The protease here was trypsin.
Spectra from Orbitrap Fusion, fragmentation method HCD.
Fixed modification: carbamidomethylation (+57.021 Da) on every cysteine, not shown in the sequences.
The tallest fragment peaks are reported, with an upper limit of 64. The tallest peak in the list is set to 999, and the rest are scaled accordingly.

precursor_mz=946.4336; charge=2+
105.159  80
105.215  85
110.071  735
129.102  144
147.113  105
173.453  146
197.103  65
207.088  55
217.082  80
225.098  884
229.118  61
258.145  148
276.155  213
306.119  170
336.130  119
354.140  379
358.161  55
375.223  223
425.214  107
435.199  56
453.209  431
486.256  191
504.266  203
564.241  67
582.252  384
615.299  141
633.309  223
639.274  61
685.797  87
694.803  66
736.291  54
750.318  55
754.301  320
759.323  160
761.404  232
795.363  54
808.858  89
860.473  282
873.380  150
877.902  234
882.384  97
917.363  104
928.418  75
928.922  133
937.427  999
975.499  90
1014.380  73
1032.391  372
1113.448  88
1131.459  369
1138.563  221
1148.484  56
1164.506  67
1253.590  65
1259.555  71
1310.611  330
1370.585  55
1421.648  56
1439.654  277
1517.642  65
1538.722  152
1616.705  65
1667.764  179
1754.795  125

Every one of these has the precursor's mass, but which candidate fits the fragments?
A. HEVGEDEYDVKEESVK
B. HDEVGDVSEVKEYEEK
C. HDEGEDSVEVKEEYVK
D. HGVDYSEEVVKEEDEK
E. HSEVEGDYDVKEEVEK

The peptide is HSEVEGDYDVKEEVEK (E).

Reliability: 99%
Marked peaks: 110.071 = immonium H | 129.102 = y1-H2O | 147.113 = y1 | 197.103 = a2 | 207.088 = b2-H2O | 217.082 = internal SE | 225.098 = b2 | 229.118 = internal EV | 258.145 = y2-H2O | 276.155 = y2 | 336.130 = b3-H2O | 354.140 = b3 | 358.161 = internal EVE | 375.223 = y3 | 425.214 = a4 | 435.199 = b4-H2O | 453.209 = b4 | 486.256 = y4-H2O | 504.266 = y4 | 564.241 = b5-H2O | 582.252 = b5 | 615.299 = y5-H2O | 633.309 = y5 | 639.274 = b6 | 685.797 = b12-H2O^2 | 694.803 = b12^2 | 736.291 = b7-H2O | 750.318 = b13-H2O^2 | 754.301 = b7 | 759.323 = b13^2 | 761.404 = y6 | 808.858 = b14^2 | 860.473 = y7 | 873.380 = b15^2 | 877.902 = y15^2 | 917.363 = b8 | 937.427 = precursor-H2O^2 | 975.499 = y8 | 1014.380 = b9-H2O | 1032.391 = b9 | 1113.448 = b10-H2O | 1131.459 = b10 | 1138.563 = y9 | 1253.590 = y10 | 1259.555 = b11 | 1310.611 = y11 | 1370.585 = b12-H2O | 1421.648 = y12-H2O | 1439.654 = y12 | 1517.642 = b13 | 1538.722 = y13 | 1616.705 = b14 | 1667.764 = y14 | 1754.795 = y15